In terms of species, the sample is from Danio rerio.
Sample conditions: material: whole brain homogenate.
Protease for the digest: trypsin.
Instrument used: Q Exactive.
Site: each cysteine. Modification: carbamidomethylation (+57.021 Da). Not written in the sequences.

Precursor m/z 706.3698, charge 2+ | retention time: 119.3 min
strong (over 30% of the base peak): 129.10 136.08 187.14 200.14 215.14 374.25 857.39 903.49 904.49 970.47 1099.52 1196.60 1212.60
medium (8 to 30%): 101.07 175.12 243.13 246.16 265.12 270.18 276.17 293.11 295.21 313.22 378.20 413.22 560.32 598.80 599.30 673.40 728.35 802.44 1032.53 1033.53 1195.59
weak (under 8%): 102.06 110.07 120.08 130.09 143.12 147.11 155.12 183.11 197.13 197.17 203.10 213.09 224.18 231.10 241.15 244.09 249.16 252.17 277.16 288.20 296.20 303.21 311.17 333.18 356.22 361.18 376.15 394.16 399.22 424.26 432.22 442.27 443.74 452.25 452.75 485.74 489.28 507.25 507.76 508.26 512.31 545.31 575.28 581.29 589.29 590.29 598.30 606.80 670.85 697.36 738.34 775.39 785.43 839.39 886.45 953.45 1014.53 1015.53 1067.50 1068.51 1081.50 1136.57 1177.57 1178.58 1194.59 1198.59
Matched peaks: y8+ at 1099.52 | y9+ at 1212.60 | y7+ at 970.47 | y6+ at 857.39 | b2+ at 200.14 | y4+ at 599.30 | y5+ at 728.35 | b3+ at 313.22 | b3-H2O+ at 295.21 | y1+ at 175.12 | y2+ at 276.17 | y3+ at 413.22 | y10++ at 670.85 | imm H at 110.07 | y8-H2O+ at 1081.50 | y9++ at 606.80 | b4+ at 442.27 | b2-NH3+ at 183.11 | precursor-H2O++ at 697.36 | y6-H2O+ at 839.39 | imm E at 102.06 | y7-NH3+ at 953.45 | int LEL at 356.22 | y9-H2O+ at 1194.59 | y4-H2O+ at 581.29 | b4-H2O+ at 424.26 | b3-NH3+ at 296.20 | b9+ at 1136.57 | y7++ at 485.74
Proposed peptides:
1. AKLELEEWHTR (firm, 99%)
Mods: none
Calculated mass: 1410.7256 Da
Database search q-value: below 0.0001
From protein: Clathrin light chain (clta, Q6P937)
Taxon: Danio rerio
Further peaks fit a co-eluting peptide: TLYETELADARK, 2+, precursor 705.37. Ions: y1+ at 147.11 | b2+ at 215.14 | y2+ at 303.21 | y3+ at 374.25 | b3+ at 378.20 | b4+ at 507.25 | y5+ at 560.32 | y6+ at 673.40 | y7+ at 802.44 | y8+ at 903.49 | y9+ at 1032.53 | y10+ at 1195.59